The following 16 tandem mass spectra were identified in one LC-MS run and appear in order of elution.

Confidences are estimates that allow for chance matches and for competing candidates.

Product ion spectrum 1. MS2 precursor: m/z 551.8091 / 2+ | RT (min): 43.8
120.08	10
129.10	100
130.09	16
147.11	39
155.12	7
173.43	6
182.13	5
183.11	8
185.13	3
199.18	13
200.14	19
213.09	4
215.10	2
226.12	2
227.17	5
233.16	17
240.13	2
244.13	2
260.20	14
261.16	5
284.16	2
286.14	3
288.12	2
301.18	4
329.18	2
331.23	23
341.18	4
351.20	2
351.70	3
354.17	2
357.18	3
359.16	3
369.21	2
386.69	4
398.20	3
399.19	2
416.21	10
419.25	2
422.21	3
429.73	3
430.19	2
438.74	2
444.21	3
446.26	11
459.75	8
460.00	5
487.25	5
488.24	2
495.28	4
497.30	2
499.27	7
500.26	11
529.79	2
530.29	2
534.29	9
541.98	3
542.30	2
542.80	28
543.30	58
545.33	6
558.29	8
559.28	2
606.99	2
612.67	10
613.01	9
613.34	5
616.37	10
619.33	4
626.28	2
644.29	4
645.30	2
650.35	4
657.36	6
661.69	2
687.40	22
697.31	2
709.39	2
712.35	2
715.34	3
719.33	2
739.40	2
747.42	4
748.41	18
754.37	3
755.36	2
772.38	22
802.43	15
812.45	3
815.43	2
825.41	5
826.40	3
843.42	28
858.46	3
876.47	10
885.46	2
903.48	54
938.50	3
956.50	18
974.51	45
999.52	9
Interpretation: KATDAAVDAIK
Conf.: 0.99
Monoisotopic mass: 1101.6030 Da; Stretches of unproven order: none
Fragment matches:
129.10  y1-H2O
543.30  prec-NH3^2+
903.48  y9
974.51  y10
147.11  y1
542.80  prec-H2O^2+
843.42  b9
331.23  y3
687.40  y7
772.38  b8
200.14  b2
956.50  b10
130.09  y1-NH3
802.43  y8
260.20  y2
446.26  y4
416.21  b4
616.37  y6
183.11  b2-NH3
558.29  b6
545.33  y5
657.36  b7
487.25  b5
182.13  b2-H2O
825.41  b9-H2O
301.18  b3
386.69  b8^2+
826.40  b9-NH3
357.18  int(DAAV)
422.21  b9^2+
359.16  int(ATDA)
938.50  b10-H2O
185.13  int(AI)
286.14  int(AVD)
398.20  b4-H2O
754.37  b8-H2O
755.36  b8-NH3
399.19  b4-NH3
885.46  y9-H2O
244.13  b5^2+
329.18  b7^2+
215.10  int(VD)
284.16  b3-NH3
288.12  int(ATD)
530.29  a6

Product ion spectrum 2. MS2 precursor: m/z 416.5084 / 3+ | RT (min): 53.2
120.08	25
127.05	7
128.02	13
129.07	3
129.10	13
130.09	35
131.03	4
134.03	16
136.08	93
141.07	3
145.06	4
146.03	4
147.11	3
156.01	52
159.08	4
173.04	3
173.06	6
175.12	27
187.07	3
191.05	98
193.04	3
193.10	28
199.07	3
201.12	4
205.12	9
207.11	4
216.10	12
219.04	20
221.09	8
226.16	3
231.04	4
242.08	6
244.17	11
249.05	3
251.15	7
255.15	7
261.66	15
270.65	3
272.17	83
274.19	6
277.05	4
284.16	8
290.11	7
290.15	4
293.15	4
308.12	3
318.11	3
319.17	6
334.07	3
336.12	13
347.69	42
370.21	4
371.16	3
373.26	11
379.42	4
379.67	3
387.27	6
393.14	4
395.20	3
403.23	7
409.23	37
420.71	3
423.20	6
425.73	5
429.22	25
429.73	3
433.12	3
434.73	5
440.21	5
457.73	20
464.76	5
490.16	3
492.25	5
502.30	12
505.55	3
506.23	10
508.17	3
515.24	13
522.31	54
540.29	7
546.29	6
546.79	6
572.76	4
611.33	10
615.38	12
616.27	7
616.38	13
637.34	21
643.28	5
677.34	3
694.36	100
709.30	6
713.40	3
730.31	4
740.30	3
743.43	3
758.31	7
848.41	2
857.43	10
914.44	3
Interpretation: GC[+58.0055]DGYGDLHPR
Conf.: 0.90
Fragment matches:
694.36  y6
191.05  a2
136.08  Y immonium
272.17  y2
522.31  y4
347.69  y6^2+
409.23  y3
193.10  int(GY-CO)
175.12  y1
429.22  y7^2+
637.34  y5
219.04  b2
457.73  y8^2+
261.66  y4^2+
515.24  y9^2+
336.12  int(DGY)
857.43  y7
506.23  y9-H2O^2+
205.12  y3^2+
221.09  int(GY)
251.15  int(LH)
255.15  y2-NH3
173.06  int(DG)
423.20  int(GDLH)
319.17  y5^2+
145.06  int(DG-CO)
277.05  int(C[+58.0055]D)
393.14  int(DGYG)
677.34  y6-NH3
334.07  b3
249.05  int(C[+58.0055]D-CO)
420.71  y7-NH3^2+

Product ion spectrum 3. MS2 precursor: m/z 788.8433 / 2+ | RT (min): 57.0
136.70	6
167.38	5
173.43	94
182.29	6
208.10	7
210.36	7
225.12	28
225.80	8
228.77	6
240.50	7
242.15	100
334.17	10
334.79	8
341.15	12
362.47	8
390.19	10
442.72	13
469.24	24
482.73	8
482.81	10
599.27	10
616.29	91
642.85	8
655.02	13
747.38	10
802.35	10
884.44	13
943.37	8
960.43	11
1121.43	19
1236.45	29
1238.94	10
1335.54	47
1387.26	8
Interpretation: LQVDC[+58.0055]GTGEPENKE
Conf.: 0.90
Fragment matches:
242.15  b2
616.29  y5
1335.54  y12
1236.45  y11
225.12  b2-NH3
469.24  int(PENK)
1121.43  y10
341.15  int(PEN)
960.43  y9
802.35  y7
599.27  y5-NH3
390.19  y3
943.37  b9-H2O

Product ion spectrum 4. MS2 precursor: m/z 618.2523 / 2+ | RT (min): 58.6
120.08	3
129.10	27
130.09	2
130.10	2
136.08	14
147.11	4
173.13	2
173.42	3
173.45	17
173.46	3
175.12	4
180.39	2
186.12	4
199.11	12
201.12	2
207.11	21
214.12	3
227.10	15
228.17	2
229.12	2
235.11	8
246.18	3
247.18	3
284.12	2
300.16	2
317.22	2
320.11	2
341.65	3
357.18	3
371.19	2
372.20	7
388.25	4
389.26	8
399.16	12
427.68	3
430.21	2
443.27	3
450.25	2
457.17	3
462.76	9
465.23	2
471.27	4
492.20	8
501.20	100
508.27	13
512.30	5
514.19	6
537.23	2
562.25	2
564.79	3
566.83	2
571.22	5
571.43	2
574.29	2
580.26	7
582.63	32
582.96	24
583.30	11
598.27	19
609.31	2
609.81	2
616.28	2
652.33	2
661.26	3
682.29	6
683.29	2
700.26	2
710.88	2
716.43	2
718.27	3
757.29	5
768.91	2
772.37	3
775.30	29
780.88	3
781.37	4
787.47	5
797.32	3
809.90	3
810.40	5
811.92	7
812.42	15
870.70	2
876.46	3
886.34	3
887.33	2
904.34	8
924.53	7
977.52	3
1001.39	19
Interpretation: YAPEGGFGHDGE
Conf.: 0.99
Monoisotopic mass: 1234.4891 Da; Stretches of unproven order: Y1-A2, D10-E12
Fragment matches:
501.20  y10^2+
775.30  y8
207.11  a2
1001.39  y10
136.08  Y immonium
235.11  b2
492.20  y10-H2O^2+
904.34  y9
514.19  y5
757.29  y8-H2O
457.17  y4
718.27  y7
120.08  F immonium
661.26  y6
886.34  y9-H2O
284.12  int(PEG)
320.11  y3

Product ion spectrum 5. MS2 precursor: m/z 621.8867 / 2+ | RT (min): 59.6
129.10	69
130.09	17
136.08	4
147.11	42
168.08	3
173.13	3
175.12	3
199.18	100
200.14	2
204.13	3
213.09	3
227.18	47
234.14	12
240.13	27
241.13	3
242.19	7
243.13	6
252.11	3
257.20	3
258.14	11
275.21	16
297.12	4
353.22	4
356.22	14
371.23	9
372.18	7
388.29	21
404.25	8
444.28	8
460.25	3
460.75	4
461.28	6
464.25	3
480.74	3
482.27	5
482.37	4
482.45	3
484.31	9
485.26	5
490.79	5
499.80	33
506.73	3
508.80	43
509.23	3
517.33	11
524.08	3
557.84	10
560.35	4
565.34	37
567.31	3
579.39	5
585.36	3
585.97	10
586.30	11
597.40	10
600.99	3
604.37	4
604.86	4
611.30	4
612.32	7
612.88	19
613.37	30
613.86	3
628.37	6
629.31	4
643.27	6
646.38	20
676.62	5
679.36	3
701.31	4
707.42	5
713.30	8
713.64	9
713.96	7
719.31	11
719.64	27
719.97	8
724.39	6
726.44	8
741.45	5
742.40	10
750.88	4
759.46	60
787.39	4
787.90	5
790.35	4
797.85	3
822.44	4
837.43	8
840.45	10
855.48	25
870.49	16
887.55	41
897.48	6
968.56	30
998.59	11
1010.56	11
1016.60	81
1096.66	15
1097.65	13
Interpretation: LIEKIEELKK
Conf.: 0.99
Monoisotopic mass: 1241.7595 Da; Stretches of unproven order: none
Fragment matches:
199.18  a2
1016.60  y8
129.10  y1-H2O
759.46  y6
227.18  b2
508.80  y8^2+
147.11  y1
887.55  y7
565.34  y9^2+
499.80  y8-H2O^2+
613.37  prec-NH3^2+
968.56  b8
240.13  int(EK-H2O)
855.48  b7
388.29  y3
646.38  y5
612.88  prec-H2O^2+
130.09  y1-NH3
275.21  y2
1096.66  b9
356.22  b3
998.59  y8-H2O
517.33  y4
258.14  int(EK)
597.40  b5
371.23  y6-H2O^2+
484.31  b4
726.44  b6
444.28  y7^2+
242.19  int(KI)
372.18  int(IEE)
628.37  y5-H2O
243.13  int(IE)
579.39  b5-H2O
485.26  int(IEEL)
741.45  y6-H2O
257.20  y2-H2O
Probable co-eluting peptide: RLQEVVDGISK, charge 2, m/z 622.35; its peaks: y2 234.14, y4 404.25, b7 840.45, b8 897.48, b9 1010.56

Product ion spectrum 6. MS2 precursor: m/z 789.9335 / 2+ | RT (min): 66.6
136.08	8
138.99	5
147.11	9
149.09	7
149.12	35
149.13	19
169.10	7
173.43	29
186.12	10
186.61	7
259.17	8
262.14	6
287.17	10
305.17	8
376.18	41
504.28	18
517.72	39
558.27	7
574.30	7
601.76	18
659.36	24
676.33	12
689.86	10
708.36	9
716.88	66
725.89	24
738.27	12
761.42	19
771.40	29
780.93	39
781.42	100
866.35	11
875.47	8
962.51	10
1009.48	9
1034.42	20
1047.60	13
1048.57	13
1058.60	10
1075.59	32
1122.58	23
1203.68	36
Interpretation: RYNTLLNSLKNDK
Conf.: 0.99
Monoisotopic mass: 1577.8526 Da; Stretches of unproven order: R1-L6
Fragment matches:
781.42  prec-NH3^2+
716.88  b12^2+
376.18  y3
780.93  prec-H2O^2+
1203.68  b10
1075.59  b9
659.36  b11^2+
761.42  b6
504.28  y4
962.51  b8
708.36  b12-NH3^2+
147.11  y1
875.47  b7
136.08  Y immonium
262.14  y2

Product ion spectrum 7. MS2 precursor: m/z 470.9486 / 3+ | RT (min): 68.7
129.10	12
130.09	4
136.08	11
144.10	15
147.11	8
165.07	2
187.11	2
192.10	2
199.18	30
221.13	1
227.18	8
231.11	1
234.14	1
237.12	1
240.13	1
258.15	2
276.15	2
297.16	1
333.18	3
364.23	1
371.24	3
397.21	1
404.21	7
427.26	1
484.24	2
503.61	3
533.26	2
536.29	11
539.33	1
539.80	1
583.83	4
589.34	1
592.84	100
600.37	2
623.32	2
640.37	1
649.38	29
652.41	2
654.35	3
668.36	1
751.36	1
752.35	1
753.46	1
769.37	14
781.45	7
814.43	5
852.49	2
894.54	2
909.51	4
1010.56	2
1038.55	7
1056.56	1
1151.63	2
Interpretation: IILTRPAIEAGEK
Conf.: 0.99
Monoisotopic mass: 1409.8242 Da; Stretches of unproven order: T4-R5, P6-I8
Fragment matches:
592.84  y11^2+
199.18  a2
649.38  y12^2+
129.10  y1-H2O
536.29  y10^2+
227.18  b2
147.11  y1
404.21  y4
814.43  y8
130.09  y1-NH3
583.83  y11-H2O^2+
333.18  y3
371.24  int(LTR)
258.15  y2-H2O
276.15  y2
533.26  y5
640.37  y12-H2O^2+

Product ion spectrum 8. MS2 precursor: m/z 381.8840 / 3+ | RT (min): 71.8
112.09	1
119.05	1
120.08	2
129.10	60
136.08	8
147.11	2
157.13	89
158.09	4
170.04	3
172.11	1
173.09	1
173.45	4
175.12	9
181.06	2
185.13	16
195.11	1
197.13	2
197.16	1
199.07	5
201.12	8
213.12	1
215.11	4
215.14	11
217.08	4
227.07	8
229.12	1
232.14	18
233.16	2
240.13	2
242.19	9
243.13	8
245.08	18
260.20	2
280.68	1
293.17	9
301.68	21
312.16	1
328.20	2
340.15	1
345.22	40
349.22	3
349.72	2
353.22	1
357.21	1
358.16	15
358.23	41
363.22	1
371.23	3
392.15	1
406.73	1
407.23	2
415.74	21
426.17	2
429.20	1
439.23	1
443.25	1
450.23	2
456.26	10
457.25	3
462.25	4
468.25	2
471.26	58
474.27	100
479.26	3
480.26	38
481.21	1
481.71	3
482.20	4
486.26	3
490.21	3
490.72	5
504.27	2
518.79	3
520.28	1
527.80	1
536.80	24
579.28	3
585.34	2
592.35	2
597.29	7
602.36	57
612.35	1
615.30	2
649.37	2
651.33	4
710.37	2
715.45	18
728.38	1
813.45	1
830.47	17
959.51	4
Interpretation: ALEDLKELGR
Conf.: 0.99
Monoisotopic mass: 1142.6295 Da; Stretches of unproven order: none
Fragment matches:
474.27  y4
157.13  a2
471.26  y8-H2O^2+
602.36  y5
358.23  y6^2+
345.22  y3
480.26  y8^2+
536.80  y9^2+
301.68  y5^2+
415.74  y7^2+
232.14  y2
245.08  int(ED)
715.45  y6
830.47  y7
185.13  b2
358.16  int(LED)
215.14  int(LE-CO)
456.26  y4-H2O
293.17  y5-NH3^2+
175.12  y1
242.19  int(LK)
227.07  int(ED-H2O)
201.12  int(DL-CO)
243.13  int(LE)
215.11  y2-NH3
158.09  y1-NH3
217.08  int(ED-CO)
959.51  y8
371.23  int(LKE)
486.26  int(EDLK)
349.22  y6-H2O^2+
585.34  y5-NH3
407.23  y7-NH3^2+
328.20  y3-NH3
340.15  int(LED-H2O)
813.45  y7-NH3
429.20  b4
527.80  y9-H2O^2+
406.73  y7-H2O^2+
353.22  int(LKE-H2O)
229.12  int(DL)
112.09  R-NH3 immonium
357.21  int(DLK)

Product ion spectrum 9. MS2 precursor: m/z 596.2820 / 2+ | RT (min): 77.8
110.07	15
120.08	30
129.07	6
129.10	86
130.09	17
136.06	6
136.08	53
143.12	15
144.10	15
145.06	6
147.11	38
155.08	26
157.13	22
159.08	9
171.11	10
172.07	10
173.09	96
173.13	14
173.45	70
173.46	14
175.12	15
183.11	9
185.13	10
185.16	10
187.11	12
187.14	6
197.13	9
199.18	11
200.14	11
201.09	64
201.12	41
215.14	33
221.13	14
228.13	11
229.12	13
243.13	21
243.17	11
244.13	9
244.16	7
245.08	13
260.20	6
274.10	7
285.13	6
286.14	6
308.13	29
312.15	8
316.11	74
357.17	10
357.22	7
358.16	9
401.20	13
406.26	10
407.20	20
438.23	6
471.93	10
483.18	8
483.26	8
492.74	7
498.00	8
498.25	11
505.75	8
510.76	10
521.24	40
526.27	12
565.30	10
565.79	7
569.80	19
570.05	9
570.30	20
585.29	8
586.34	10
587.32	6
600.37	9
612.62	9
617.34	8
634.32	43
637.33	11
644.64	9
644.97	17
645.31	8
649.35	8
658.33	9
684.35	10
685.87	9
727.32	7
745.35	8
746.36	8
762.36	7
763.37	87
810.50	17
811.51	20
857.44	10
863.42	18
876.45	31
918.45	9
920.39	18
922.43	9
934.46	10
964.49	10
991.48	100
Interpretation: AEDIEINVC[+58.0055]K
Conf.: 0.90
Fragment matches:
991.48  y8
173.09  a2
763.37  y6
129.10  y1-H2O
316.11  b3
201.09  b2
634.32  y5
521.24  y4
147.11  y1
876.45  y7
308.13  y2
407.20  y3
130.09  y1-NH3
358.16  int(EDI)
745.35  y6-H2O

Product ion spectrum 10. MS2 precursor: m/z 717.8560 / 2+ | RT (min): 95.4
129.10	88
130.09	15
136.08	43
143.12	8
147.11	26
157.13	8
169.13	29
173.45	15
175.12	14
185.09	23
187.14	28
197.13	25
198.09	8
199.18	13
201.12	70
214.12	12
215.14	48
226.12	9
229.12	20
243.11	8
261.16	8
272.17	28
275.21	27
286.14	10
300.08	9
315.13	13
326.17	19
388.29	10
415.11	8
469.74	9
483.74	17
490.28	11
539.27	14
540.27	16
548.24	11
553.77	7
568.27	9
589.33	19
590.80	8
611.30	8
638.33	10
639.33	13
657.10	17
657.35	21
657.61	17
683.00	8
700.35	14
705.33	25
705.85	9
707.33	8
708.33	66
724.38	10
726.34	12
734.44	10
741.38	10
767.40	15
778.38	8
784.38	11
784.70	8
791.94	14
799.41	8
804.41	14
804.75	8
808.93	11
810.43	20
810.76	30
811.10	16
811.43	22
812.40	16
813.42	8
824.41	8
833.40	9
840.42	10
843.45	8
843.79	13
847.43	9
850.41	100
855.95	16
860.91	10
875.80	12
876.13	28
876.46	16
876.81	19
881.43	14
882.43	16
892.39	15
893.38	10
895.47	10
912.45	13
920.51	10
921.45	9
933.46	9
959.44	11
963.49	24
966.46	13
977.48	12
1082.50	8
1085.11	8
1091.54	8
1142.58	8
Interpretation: ASANQLPDVMFNK
Conf.: 0.90
Monoisotopic mass: 1433.6973 Da; Stretches of unproven order: A1-N4, P7-D8, M10-F11
Fragment matches:
850.41  y7
129.10  y1-H2O
147.11  y1
963.49  y8
130.09  y1-NH3
539.27  y4
638.33  y5
568.27  b6-NH3
833.40  y7-NH3
1091.54  y9
261.16  y2

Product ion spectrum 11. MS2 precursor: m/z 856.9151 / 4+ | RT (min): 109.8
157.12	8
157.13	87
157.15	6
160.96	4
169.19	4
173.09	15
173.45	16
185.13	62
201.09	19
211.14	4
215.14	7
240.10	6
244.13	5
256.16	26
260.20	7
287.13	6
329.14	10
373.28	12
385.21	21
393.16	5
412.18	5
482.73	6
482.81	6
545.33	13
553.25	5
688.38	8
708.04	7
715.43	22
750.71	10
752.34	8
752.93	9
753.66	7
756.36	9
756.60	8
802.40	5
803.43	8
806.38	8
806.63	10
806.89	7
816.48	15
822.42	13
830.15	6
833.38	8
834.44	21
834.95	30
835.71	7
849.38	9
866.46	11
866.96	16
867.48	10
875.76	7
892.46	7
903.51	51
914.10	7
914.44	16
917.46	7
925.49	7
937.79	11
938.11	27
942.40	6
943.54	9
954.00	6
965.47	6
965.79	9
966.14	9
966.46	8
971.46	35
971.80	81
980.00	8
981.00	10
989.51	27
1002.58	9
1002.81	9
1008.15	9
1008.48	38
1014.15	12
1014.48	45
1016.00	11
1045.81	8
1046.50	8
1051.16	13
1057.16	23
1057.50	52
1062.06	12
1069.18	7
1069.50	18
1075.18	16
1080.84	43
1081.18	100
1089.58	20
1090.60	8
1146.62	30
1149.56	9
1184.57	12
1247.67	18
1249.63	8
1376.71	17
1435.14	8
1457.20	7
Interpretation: ALAEQTADQEAHETFDYKETGSVSTGLGDLLK
Conf.: 0.99
Monoisotopic mass: 3423.6318 Da; Stretches of unproven order: A1-L2, Q9-E10, A11-E13, T14-D16, G21-S22, G26-L27, G28-D29, L31-K32
Fragment matches:
1081.18  y30^3+ M+1
157.13  a2
971.80  y27^3+ M+1
185.13  b2
1057.50  b10
903.51  y9
1080.84  y30^3+
971.46  y27^3+
834.95  y16^2+ M+1
1146.62  y12
938.11  y26^3+ M+1
256.16  b3
1057.16  y29^3+
715.43  y7
385.21  b4
834.44  y16^2+
201.09  int(AE)
1247.67  y13
1376.71  y14
914.44  y25^3+ M+1
816.48  y8
173.09  int(TA)
545.33  y5
373.28  y3
1184.57  y22^2+
1014.15  y28^3+
937.79  y26^3+
1016.00  y19^2+
329.14  int(AEQ)
1002.58  y10
752.93  y15^2+
914.10  y25^3+
875.76  y24^3+
260.20  y2

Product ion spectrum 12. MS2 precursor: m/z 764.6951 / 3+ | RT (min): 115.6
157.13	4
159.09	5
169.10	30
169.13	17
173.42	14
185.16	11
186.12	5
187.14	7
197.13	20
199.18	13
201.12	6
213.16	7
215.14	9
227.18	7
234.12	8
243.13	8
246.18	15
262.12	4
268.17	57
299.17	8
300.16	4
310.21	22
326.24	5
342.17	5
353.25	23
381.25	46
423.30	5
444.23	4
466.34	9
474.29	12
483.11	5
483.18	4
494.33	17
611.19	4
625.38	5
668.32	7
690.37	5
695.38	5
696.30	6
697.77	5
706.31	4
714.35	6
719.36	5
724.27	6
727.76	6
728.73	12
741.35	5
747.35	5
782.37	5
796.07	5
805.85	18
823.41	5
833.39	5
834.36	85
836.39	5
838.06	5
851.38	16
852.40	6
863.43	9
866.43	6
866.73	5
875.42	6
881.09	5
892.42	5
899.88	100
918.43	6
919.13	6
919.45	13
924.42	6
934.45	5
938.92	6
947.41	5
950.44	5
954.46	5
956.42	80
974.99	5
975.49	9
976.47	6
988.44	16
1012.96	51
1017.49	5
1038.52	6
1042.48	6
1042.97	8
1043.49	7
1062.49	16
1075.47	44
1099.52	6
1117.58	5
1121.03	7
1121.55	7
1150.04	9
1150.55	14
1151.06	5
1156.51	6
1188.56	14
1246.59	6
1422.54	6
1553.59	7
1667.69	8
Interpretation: APVIIMGGGC[+58.0055]FISHC[+58.0055]TDEVVK
Conf.: 0.90
Fragment matches:
899.88  y16^2+
834.36  y15^2+
956.42  y17^2+
268.17  b3
1012.96  y18^2+
381.25  b4
1075.47  y9
169.10  b2
353.25  a4
310.21  int(PVI)
197.13  int(PV)
805.85  y14^2+
169.13  int(PV-CO)
494.33  b5
988.44  y8
1062.49  y19^2+
851.38  y7
246.18  y2
1188.56  y10
199.18  int(II-CO)
474.29  y4
185.16  int(VI-CO)
466.34  a5
668.32  y11^2+
227.18  int(II)
213.16  int(VI)
201.12  int(IS)
690.37  y6
326.24  int(VII)
947.41  y17-H2O^2+
625.38  b6
423.30  int(PVII)

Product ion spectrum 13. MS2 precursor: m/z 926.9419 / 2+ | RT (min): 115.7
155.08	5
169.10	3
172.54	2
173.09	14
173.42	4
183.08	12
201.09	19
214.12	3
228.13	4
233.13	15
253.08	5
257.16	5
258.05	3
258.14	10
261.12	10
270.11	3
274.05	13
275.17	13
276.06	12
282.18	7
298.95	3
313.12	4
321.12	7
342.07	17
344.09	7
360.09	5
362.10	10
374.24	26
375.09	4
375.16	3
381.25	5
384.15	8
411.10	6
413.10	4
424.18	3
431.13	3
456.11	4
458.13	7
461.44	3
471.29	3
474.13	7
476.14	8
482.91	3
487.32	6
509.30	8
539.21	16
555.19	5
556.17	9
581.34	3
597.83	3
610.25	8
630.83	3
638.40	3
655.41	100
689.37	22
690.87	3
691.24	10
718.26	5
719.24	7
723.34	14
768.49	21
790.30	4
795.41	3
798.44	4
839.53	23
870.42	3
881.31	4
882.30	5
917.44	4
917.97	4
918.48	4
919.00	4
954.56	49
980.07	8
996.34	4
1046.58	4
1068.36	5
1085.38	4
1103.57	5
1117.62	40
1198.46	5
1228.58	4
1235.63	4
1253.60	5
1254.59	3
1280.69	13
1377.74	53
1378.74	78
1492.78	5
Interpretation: EAC[+58.0055]NPYYDALPAIVQK
Conf.: 0.90
Fragment matches:
655.41  y6
1378.74  y12 M+1
1377.74  y12
954.56  y9
1117.62  y10
374.24  y3
839.53  y8
689.37  y12^2+
768.49  y7
201.09  b2
539.21  int(PYYD)
233.13  int(PY-CO)
723.34  int(PYYDAL)
173.09  a2
1280.69  y11
275.17  y2
183.08  b2-H2O
276.06  int(C[+58.0055]N)
362.10  b3
261.12  int(PY)
258.14  y2-NH3
556.17  b5-NH3
509.30  int(PAIVQ)
476.14  b4
610.25  int(PYYDA)
344.09  b3-H2O
282.18  int(ALP)
719.24  b6-NH3
458.13  b4-H2O
487.32  y4
1068.36  b9-NH3
381.25  int(PAIV)
555.19  b5-H2O
1198.46  b10
257.16  y2-H2O
882.30  b7-NH3
718.26  b6-H2O
996.34  b8-H2O
228.13  int(VQ)
1085.38  b9
881.31  b7-H2O
424.18  int(PYY)
169.10  int(PA)

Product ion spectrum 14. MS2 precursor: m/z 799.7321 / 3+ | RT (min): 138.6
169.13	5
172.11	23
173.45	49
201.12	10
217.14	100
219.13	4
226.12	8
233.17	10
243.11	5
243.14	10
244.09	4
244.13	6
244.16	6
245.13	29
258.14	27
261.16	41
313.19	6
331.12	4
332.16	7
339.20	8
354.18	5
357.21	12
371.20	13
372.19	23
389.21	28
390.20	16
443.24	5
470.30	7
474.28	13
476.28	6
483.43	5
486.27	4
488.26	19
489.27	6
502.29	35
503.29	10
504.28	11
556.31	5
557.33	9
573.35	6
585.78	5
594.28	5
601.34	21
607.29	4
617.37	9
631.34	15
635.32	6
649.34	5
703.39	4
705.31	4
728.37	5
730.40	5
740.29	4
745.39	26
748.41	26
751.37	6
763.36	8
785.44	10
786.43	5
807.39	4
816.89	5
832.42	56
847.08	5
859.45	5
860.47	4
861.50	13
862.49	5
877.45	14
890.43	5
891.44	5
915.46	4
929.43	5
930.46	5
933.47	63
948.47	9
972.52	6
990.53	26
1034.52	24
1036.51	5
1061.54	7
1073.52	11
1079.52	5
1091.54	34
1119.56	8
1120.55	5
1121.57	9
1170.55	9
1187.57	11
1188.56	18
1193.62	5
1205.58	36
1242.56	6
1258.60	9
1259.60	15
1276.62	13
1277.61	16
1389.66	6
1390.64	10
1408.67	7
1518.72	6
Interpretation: MISGLVFLEMANGTTSNEIQNK
Conf.: 0.99
Monoisotopic mass: 2396.1716 Da; Stretches of unproven order: M1-I2, G4-L5, E18-I19, N21-K22
Fragment matches:
217.14  a2
933.47  y8
832.42  y7
261.16  y2
1205.58  y11
1091.54  y10
245.13  b2
389.21  y3
258.14  int(ISG)
748.41  b7
745.39  y6
990.53  b9
1034.52  y9
372.19  y3-NH3
601.34  b6
1188.56  y11-NH3
390.20  int(FLE)
1277.61  y12 M+1
1259.60  y12-NH3
631.34  y5
371.20  y3-H2O
861.50  b8
1276.62  y12
357.21  int(SGLV)
1073.52  y10-H2O
1187.57  y11-H2O
1390.64  y13-NH3
201.12  int(IS)
243.14  int(LE)
948.47  y17^2+
1258.60  y12-H2O
1121.57  b10
332.16  b3
244.13  y2-NH3
1389.66  y13-H2O
972.52  b9-H2O
573.35  a6
730.40  b7-H2O
816.89  y15-NH3^2+
243.11  int(QN)
594.28  y11-H2O^2+
915.46  y8-H2O
244.09  int(NE)

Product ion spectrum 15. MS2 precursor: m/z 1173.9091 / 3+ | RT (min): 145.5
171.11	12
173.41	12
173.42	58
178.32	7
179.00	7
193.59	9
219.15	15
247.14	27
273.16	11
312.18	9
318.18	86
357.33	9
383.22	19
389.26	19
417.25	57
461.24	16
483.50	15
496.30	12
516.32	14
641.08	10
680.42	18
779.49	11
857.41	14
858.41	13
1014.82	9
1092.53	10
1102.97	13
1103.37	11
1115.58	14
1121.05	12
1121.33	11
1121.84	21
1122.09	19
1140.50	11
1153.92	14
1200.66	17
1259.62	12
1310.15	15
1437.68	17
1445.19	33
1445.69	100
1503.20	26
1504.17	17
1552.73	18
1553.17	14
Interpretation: AVFVVDPSSTANTANIAELC[+58.0055]EESGNYVAILAHR
Conf.: 0.90
Fragment matches:
1445.69  y27^2+ M+1
318.18  b3
417.25  b4
1445.19  y27^2+
383.22  y3
389.26  a4
680.42  y6
1200.66  y11
461.24  int(FVVD)
516.32  b5
858.41  y15-NH3^2+
171.11  b2
496.30  y4
779.49  y7
312.18  y2

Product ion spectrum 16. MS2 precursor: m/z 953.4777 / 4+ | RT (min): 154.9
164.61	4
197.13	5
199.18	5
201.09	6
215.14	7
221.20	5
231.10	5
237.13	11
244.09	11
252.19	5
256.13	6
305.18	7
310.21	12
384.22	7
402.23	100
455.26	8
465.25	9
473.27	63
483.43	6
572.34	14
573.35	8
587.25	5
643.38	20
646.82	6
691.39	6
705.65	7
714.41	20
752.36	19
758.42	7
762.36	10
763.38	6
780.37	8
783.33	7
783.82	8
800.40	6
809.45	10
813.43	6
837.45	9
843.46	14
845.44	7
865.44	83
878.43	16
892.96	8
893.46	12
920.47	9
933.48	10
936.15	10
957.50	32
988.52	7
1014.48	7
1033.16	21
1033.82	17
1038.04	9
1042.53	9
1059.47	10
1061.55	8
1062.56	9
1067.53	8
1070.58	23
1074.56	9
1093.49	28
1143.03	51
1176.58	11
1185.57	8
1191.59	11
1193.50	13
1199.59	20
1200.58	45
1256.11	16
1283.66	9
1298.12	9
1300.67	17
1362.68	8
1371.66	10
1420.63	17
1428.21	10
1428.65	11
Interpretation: HVLDGTEIPVDWC[+58.0055]KGFSDGAVLITELNEAAVAPGTK
Conf.: 0.90
Fragment matches:
402.23  y4
865.44  b8
473.27  y5
1143.03  b21^2+
957.50  y10
1093.49  b20^2+
1070.58  y11
1033.16  b28^3+
714.41  y8
1199.59  b22^2+
643.38  y7
752.36  b7
1300.67  y13
1256.11  b23^2+
843.46  y9
572.34  y6
310.21  int(IPV)
237.13  b2
244.09  int(NE)
1176.58  b11
465.25  b4
1298.12  b24-NH3^2+
837.45  a8
1062.56  b10 M+1
1283.66  y13-NH3
455.26  y5-H2O
1061.55  b10
1362.68  b12
384.22  y4-H2O
215.14  int(IT)
705.65  b19^3+
305.18  y3
256.13  int(PGT)
201.09  int(EA)
197.13  int(PV)
231.10  int(TE)

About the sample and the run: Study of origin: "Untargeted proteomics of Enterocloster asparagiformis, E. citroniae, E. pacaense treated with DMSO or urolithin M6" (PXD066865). The sample: material: cell lysate; treatment: vehicle (DMSO); time: 4 h. Cleaved with trypsin. Data were collected on Orbitrap Fusion.